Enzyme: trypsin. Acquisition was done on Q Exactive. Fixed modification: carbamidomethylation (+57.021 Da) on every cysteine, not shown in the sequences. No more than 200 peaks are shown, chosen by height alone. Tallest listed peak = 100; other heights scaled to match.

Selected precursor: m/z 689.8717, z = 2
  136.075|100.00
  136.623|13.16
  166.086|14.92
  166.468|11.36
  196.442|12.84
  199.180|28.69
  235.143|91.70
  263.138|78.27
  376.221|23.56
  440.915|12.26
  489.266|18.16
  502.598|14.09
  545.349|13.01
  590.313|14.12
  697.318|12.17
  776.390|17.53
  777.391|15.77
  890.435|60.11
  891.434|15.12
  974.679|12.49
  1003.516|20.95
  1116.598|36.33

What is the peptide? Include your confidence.
YVLINWTGEGVK [99%]

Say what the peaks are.
Y immonium at 136.075 | a2 at 235.143 | b2 at 263.138 | b3 at 376.221 | y5 at 489.266 | y6 at 590.313 | y7 at 776.390 | y7 isotope at 777.391 | y8 at 890.435 | y8 isotope at 891.434 | y9 at 1003.516 | y10 at 1116.598

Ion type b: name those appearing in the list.
b2 and b3.